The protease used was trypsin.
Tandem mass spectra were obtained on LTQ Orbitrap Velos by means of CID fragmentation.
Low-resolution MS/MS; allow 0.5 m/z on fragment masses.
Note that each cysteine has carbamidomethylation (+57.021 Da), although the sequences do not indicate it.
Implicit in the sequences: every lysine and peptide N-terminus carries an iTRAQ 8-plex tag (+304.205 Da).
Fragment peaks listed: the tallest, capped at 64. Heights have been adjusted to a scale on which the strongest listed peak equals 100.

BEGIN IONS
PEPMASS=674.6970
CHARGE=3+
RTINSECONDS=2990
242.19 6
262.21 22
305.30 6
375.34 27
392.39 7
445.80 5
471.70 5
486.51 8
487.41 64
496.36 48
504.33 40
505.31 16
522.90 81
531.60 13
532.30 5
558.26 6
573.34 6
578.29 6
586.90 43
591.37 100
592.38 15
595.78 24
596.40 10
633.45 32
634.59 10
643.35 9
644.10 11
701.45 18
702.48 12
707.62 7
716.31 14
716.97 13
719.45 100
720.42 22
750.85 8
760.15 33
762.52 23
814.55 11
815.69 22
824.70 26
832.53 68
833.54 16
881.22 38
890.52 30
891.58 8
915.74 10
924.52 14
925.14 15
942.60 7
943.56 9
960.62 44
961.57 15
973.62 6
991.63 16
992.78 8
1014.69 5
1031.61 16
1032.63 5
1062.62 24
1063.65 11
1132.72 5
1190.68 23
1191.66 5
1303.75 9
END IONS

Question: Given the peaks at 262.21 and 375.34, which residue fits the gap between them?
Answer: It works out to 113.13, which fits leucine or isoleucine (L/I) (residue mass 113.08).

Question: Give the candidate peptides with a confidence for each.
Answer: SLQEQTAQLQSELSR (99%)

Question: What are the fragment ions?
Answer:
  262.21 y2
  375.34 y3
  392.39 b1
  445.80 b5^2
  487.41 b2-H2O
  496.36 b6^2
  504.33 y4
  522.90 b7-H2O^2
  573.34 y5-H2O
  586.90 b8-H2O^2
  591.37 y5
  592.38 y5 M+1
  595.78 b8^2
  633.45 b3
  634.59 b3 M+1
  643.35 b9-H2O^2
  701.45 y6-H2O
  707.62 b10-H2O^2
  716.31 b10^2
  719.45 y6
  720.42 y6 M+1
  760.15 b11^2
  762.52 b4
  815.69 b12-H2O^2 or y14^2
  824.70 b12^2
  832.53 y7
  833.54 y7 M+1
  881.22 b13^2
  890.52 b5
  891.58 b5 M+1
  915.74 b14-H2O^2
  924.52 b14^2
  942.60 y8-H2O
  943.56 y8-NH3
  960.62 y8
  961.57 y8 M+1
  973.62 b6-H2O
  991.63 b6
  992.78 b6 M+1
  1031.61 y9
  1032.63 y9 M+1
  1062.62 b7
  1063.65 b7 M+1
  1132.72 y10
  1190.68 b8
  1191.66 b8 M+1
  1303.75 b9